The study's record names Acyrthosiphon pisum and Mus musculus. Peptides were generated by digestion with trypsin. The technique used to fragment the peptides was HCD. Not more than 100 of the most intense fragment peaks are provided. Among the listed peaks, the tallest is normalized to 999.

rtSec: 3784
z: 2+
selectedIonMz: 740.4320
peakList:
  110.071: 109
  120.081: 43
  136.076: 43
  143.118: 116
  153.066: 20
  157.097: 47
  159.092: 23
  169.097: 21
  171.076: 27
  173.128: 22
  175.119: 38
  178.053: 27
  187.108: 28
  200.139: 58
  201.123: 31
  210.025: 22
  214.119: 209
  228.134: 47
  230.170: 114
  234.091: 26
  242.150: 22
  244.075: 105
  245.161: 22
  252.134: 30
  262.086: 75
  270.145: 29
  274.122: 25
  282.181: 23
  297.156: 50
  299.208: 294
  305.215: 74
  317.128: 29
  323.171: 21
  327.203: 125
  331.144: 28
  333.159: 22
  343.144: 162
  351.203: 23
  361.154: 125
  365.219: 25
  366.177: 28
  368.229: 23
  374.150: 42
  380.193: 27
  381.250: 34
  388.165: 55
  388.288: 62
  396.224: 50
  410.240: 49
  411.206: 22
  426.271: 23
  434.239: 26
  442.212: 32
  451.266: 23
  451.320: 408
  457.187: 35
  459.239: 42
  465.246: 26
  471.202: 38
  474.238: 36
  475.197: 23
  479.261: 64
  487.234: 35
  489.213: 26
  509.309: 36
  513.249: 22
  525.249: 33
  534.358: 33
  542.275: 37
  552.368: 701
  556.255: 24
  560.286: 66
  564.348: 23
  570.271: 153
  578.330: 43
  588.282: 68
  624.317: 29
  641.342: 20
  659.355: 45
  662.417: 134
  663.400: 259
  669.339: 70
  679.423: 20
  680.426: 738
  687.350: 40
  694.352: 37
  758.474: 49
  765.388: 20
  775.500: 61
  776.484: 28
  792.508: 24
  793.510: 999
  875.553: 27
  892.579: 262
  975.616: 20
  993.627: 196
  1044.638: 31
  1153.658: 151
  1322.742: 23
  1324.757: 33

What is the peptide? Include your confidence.
VGGIC[+57.0215]TVIQTK[+304.2071]
Probability: 99%

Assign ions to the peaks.
b2 157.097
int TV-CO 173.128
int TV 201.123
b3 214.119
int GGI 228.134
int C[+57.0215]T-CO 234.091
int IQ 242.150
int C[+57.0215]T-H2O 244.075
int C[+57.0215]T 262.086
int IC[+57.0215] 274.122
a4 299.208
whole tag 305.215
b4 327.203
int GIC[+57.0215] 331.144
int C[+57.0215]TV-H2O 343.144
int C[+57.0215]TV 361.154
int GGIC[+57.0215] 388.165
y1 451.320
a5 459.239
int IC[+57.0215]TV 474.238
b5 487.234
y2-H2O 534.358
y2 552.368
a6 560.286
b6-H2O 570.271
b6 588.282
a7 659.355
y3-H2O 662.417
y3-NH3 663.400
b7-H2O 669.339
y3 680.426
b7 687.350
y4-H2O 775.500
y4-NH3 776.484
y4 793.510
y5-NH3 875.553
y5 892.579
y6-H2O 975.616
y6 993.627
y7 1153.658